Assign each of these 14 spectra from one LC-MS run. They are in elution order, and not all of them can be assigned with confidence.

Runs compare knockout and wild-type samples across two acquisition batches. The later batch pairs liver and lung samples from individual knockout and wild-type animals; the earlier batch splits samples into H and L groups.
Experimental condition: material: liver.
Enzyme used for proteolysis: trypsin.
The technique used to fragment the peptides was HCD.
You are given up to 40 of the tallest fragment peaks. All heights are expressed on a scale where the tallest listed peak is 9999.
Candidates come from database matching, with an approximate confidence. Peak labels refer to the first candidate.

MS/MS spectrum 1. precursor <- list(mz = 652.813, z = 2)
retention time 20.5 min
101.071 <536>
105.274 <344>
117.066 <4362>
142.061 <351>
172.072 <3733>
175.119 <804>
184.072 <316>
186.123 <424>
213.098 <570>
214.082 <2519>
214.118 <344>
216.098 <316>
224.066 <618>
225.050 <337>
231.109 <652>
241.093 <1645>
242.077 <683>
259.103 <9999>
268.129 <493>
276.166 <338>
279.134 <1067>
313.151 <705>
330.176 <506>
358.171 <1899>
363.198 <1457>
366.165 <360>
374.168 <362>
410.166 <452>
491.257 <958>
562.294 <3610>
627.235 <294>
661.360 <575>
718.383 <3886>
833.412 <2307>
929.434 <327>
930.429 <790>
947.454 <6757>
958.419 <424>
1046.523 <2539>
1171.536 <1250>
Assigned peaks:
mz,ion
101.071,immonium Q
117.066,a1
175.119,y1
186.123,int(NV-CO)
214.118,int(NV)
216.098,int(QS)
231.109,a2
241.093,b2-H2O
242.077,b2-NH3
259.103,b2
276.166,y2
330.176,a3
358.171,b3
363.198,y3
491.257,y4
562.294,y5
627.235,b6-NH3
661.360,y6
718.383,y7
833.412,y8
930.429,y9-NH3
947.454,y9
1046.523,y10
Best match: [Carbamidomethyl]-SNVNDGVAQSTR (prob. 70%)

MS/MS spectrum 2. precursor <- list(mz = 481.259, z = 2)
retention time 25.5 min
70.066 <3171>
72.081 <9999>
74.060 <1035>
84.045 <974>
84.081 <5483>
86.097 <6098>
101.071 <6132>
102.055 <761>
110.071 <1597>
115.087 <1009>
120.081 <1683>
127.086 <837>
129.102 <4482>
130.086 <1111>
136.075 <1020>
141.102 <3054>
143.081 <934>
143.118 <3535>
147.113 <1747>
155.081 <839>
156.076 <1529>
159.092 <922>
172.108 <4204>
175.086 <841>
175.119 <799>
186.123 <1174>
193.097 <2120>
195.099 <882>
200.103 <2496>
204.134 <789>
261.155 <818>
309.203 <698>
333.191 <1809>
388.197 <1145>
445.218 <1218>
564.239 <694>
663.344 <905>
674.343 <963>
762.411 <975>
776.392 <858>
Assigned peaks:
mz,ion
74.060,immonium T
84.081,immonium K-NH3
86.097,immonium L/I
129.102,y1-H2O
130.086,y1-NH3
147.113,y1
159.092,immonium W
186.123,b1
333.191,y2
776.392,y7
Best match: [Carbamidomethyl]-KGTIGDWK (prob. 30%)

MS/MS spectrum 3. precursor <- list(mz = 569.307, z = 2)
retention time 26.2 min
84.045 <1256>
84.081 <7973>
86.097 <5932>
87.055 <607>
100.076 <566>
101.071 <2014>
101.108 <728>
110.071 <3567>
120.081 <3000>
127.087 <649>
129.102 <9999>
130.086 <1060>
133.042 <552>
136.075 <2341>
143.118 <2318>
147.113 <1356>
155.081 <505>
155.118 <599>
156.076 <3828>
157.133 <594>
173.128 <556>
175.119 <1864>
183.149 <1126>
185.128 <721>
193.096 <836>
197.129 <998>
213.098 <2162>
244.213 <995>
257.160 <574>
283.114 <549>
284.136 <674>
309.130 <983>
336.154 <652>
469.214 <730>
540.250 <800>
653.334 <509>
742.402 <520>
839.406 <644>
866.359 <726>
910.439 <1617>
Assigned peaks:
mz,ion
84.081,immonium K-NH3
86.097,immonium L/I
87.055,immonium N
101.108,a1
110.071,immonium H
156.076,y1
213.098,y2
284.136,y3
469.214,y5
540.250,y6
653.334,y7
839.406,y9
910.439,y10
Best match: KVADALANAAGH (prob. 99%)
Molecular formula: C48H80N16O16
Matched intensity: 44%
Backbone bonds with an ion: 8 of 11

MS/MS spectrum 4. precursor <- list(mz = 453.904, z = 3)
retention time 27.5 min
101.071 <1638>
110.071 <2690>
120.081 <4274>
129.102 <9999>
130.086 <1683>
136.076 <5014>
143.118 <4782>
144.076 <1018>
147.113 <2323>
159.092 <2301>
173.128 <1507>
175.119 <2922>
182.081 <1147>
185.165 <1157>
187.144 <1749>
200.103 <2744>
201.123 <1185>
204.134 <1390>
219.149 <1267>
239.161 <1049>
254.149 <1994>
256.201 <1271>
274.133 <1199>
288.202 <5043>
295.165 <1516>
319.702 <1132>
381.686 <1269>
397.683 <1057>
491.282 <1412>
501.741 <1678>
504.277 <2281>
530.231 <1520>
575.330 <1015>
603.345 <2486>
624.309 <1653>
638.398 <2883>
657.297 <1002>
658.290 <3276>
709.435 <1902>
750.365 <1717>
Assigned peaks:
mz,ion
101.071,immonium Q
175.119,y1
288.202,y2
504.277,y4
530.231,b4
603.345,y5
658.290,b5
Best match: [Carbamidomethyl]-SRNDQVVTDLR (prob. 45%); or SRND[Carbamidomethyl]QVVTDLR (prob. 5%)
The peaks do not settle the modification site.

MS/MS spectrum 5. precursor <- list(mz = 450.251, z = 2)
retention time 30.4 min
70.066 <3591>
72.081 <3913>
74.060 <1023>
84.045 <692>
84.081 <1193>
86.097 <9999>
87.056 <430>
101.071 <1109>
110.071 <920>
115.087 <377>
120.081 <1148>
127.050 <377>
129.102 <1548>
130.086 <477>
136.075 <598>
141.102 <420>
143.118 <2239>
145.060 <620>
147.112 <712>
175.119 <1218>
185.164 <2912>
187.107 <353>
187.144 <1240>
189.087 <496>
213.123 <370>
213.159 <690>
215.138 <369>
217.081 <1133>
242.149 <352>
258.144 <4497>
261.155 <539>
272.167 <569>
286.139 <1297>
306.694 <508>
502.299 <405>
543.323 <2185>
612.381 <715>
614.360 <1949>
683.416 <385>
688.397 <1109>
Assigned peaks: -
Best match: no peptide assigned

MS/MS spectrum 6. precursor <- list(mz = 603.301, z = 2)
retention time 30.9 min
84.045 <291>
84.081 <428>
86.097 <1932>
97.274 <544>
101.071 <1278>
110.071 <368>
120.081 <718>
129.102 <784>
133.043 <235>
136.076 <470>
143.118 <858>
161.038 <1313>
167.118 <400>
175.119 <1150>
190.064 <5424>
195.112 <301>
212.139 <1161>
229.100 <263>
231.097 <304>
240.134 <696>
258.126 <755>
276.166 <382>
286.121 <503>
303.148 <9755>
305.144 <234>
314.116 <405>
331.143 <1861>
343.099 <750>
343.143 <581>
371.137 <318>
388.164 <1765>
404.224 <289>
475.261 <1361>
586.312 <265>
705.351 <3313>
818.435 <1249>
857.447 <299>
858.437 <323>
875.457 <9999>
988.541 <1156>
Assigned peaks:
mz,ion
84.045,immonium E-H2O
86.097,immonium L/I
101.071,immonium Q
133.043,immonium C(cam)
175.119,y1
190.064,a1
231.097,int(TE)
276.166,y2
303.148,a2
331.143,b2
388.164,b3
404.224,y3
475.261,y4
705.351,y6
818.435,y7
857.447,y8-H2O
858.437,y8-NH3
875.457,y8
988.541,y9
Best match: [Carbamidomethyl]-C[Carbamidomethyl]LGLTEAQTR (prob. 70%)

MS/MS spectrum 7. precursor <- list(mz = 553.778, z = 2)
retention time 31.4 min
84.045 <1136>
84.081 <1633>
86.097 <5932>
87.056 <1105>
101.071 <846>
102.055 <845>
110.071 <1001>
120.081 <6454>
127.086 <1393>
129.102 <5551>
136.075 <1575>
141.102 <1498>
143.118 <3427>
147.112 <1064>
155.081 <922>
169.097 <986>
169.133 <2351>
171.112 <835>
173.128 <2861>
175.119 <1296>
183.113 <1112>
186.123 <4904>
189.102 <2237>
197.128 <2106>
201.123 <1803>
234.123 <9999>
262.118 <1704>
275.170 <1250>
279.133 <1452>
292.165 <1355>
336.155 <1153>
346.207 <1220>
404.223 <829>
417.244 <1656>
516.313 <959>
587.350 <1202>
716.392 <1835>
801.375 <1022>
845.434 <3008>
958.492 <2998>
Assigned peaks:
mz,ion
84.045,immonium E-H2O
84.081,immonium K-NH3
87.056,a1
102.055,immonium E
120.081,immonium F
129.102,y1-H2O
147.112,y1
201.123,y2-NH3
234.123,a2
262.118,b2
275.170,y3
346.207,y4
417.244,y5
516.313,y6
587.350,y7
716.392,y8
845.434,y9
Best match: [Carbamidomethyl]-GFEEAVAAGAK (prob. 65%)

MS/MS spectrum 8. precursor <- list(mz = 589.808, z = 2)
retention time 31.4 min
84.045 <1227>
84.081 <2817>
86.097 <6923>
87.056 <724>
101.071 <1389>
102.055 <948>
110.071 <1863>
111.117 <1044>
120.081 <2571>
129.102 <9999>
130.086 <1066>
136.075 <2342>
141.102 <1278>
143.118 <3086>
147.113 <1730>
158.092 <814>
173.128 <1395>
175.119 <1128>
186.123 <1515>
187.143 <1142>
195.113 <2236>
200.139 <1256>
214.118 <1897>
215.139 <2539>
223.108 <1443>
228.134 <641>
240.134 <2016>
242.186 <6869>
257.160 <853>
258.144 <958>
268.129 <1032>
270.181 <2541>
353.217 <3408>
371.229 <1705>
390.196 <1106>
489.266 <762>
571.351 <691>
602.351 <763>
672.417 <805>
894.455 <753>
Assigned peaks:
mz,ion
84.045,immonium E-H2O
84.081,immonium K-NH3
86.097,immonium L/I
87.056,immonium N
101.071,immonium Q
102.055,immonium E
129.102,y1-H2O
130.086,y1-NH3
136.075,immonium Y
147.113,y1
158.092,a1
257.160,a2
258.144,y2-H2O
268.129,b2-NH3
390.196,y3
489.266,y4
602.351,y5
894.455,y7
Best match: [Carbamidomethyl]-QVEYLVNEK (prob. 70%)

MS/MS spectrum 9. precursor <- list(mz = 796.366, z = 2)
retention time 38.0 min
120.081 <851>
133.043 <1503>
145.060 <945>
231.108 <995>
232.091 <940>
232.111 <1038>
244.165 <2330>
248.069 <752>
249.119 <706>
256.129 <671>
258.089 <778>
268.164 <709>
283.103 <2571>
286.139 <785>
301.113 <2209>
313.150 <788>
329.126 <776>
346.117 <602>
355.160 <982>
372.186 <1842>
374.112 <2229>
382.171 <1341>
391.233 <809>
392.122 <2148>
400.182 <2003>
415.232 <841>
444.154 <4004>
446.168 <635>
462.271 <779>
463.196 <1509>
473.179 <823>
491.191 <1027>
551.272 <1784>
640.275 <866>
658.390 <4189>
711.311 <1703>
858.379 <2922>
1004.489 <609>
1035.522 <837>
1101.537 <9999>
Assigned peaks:
mz,ion
120.081,immonium F
133.043,immonium C(cam)
145.060,b2
232.091,b3
244.165,y2
248.069,int(SC[Carbamidomethyl])
258.089,int(PC[Carbamidomethyl])
268.164,int(PVA)
329.126,int(PC[Carbamidomethyl]A)
374.112,b4-H2O
391.233,y3
392.122,b4
415.232,int(PVAF)
444.154,int(PC[Carbamidomethyl]AD)
462.271,y4
463.196,a5
473.179,b5-H2O
491.191,b5
551.272,y10++
640.275,int(PC[Carbamidomethyl]ADPV)
658.390,y6
1004.489,y9
1101.537,y10
Best match: SGSC[Carbamidomethyl]VPC[Carbamidomethyl]ADPVAFPK (prob. 99%)
Molecular formula: C68H106N18O22S2
Matched intensity: 65%
Backbone bonds with an ion: 9 of 14

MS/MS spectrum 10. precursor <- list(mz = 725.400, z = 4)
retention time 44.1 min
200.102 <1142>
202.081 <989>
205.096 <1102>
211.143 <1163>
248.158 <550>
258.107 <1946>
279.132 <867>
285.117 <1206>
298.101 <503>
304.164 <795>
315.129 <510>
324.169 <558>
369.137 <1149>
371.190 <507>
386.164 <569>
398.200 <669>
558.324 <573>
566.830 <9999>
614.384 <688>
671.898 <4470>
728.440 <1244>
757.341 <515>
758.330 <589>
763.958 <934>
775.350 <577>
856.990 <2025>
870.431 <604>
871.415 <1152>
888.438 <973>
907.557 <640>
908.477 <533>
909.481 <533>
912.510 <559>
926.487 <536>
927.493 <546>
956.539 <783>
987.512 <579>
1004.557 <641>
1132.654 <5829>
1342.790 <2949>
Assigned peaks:
mz,ion
200.102,int(AQ)
202.081,b2
211.143,int(LP)
248.158,y2
258.107,int(GEA)
285.117,b3-H2O
315.129,int(QGE)
371.190,int(GEAL)
386.164,int(AQGE)
398.200,b4-H2O
566.830,y11++
614.384,y6
671.898,y13++
728.440,y14++
757.341,b8-H2O
758.330,b8-NH3
763.958,y15++
775.350,b8
856.990,y17++
870.431,b9-H2O
871.415,b9-NH3
888.438,b9
912.510,y18-NH3++
956.539,y19++
987.512,b10
1132.654,y11
1342.790,y13
Best match: NSTLNTSGLVAQGEALPIPGAHRPGLVTK (prob. 90%)
Molecular formula: C126H212N38O40
Matched intensity: 83%
Backbone bonds with an ion: 11 of 28

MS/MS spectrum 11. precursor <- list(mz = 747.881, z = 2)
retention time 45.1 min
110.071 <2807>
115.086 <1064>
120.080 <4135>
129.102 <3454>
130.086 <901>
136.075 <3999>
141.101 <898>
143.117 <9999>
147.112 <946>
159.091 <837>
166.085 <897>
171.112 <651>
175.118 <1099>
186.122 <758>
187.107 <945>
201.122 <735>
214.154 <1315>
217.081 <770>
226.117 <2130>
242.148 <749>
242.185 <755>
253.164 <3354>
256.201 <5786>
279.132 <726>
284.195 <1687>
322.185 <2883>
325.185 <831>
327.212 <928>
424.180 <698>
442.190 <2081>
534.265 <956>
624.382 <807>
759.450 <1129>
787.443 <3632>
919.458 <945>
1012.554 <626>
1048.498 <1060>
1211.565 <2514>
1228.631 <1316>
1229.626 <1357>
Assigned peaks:
mz,ion
120.080,immonium F
136.075,immonium Y
143.117,a1
171.112,b1
175.118,y1
217.081,int(ES)
256.201,a2
284.195,b2
322.185,y2
325.185,int(NIP)
534.265,y4
919.458,y8
1048.498,y9
1211.565,y10
Best match: [Carbamidomethyl]-LLYESANIPDFR (prob. 85%)
Molecular formula: C68H103N17O21
Matched intensity: 51%
Backbone bonds with an ion: 7 of 11

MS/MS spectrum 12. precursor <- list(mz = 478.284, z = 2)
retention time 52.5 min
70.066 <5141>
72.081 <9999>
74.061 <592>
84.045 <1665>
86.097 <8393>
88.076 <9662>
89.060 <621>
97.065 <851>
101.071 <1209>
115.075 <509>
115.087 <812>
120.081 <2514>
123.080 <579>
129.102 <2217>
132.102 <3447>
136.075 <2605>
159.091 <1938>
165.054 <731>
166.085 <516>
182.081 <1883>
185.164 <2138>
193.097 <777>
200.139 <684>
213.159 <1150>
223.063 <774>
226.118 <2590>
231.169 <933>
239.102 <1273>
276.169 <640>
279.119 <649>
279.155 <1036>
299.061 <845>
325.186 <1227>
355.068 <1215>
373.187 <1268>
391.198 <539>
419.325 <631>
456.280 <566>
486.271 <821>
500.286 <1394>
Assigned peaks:
mz,ion
70.066,immonium P
72.081,immonium V
74.061,immonium T
84.045,immonium Q-NH3
86.097,immonium L/I
101.071,immonium Q
132.102,y1
159.091,immonium W
185.164,a2
213.159,b2
226.118,int(PQ)
231.169,y2
325.186,int(PQV)
456.280,y4
500.286,b4
Best match: VLWTPQVL (prob. 45%)

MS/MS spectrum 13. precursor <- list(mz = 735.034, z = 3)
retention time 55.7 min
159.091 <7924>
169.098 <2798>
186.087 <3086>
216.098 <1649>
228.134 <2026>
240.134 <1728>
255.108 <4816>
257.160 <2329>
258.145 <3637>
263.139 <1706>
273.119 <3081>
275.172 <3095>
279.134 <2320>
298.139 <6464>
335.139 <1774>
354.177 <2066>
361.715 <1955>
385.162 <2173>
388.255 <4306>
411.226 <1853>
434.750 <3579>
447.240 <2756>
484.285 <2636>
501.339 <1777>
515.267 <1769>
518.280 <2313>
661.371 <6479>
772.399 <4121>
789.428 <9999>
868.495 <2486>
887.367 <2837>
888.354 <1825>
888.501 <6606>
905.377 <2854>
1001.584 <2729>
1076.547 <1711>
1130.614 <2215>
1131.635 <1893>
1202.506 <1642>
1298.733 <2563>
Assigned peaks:
mz,ion
169.098,int(PA)
186.087,b2
216.098,int(GSA)
228.134,int(VQ)
255.108,b3-H2O
257.160,y2-H2O
258.145,y2-NH3
273.119,b3
275.172,y2
298.139,int(PAE)
354.177,b4-H2O
388.255,y3
411.226,int(PAEL)
501.339,y4
515.267,int(QC[Carbamidomethyl]LL)
661.371,y5
772.399,y14++
789.428,y6
887.367,b10-H2O
888.354,b10-NH3
888.501,y7
905.377,b10
1001.584,y8
1130.614,y9
1202.506,b13
Best match: ANSVAC[Carbamidomethyl]GSASPAELVQC[Carbamidomethyl]LLQK (prob. 99%)
Molecular formula: C91H155N27O32S2
Matched intensity: 69%
Backbone bonds with an ion: 12 of 20

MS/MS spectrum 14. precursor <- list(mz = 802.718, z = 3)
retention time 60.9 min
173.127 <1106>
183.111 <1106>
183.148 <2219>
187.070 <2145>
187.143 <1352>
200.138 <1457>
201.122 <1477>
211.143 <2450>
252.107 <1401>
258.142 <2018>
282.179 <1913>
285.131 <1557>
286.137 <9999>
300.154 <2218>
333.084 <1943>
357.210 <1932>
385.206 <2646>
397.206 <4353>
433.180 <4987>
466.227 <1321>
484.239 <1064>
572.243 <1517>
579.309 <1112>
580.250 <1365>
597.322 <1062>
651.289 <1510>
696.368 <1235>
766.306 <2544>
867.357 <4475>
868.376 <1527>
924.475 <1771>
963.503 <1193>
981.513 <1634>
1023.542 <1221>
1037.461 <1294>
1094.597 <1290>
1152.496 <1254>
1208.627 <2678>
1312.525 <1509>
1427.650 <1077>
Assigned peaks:
mz,ion
173.127,int(SI-CO)
183.111,int(SI-H2O)
183.148,int(PL-CO)
187.070,int(GE)
201.122,int(SI)
211.143,int(PL)
252.107,int(HN)
258.142,a3
282.179,int(PLA)
285.131,int(FH)
286.137,b3
300.154,int(LAD)
333.084,int(C[Carbamidomethyl]DG)
357.210,a4
385.206,b4
397.206,int(PLAD)
433.180,y3
484.239,int(PLADS)
580.250,y4
597.322,int(PLADSI)
651.289,y5
766.306,y6
867.357,y7
963.503,b10-H2O
981.513,b10
1037.461,y9
1094.597,b11
1152.496,y10
1312.525,y11
Best match: VGEVPLADSILC[Carbamidomethyl]DGLTDAFHNY (prob. 99%)
Molecular formula: C106H160N26O36S
Matched intensity: 80%
Backbone bonds with an ion: 11 of 21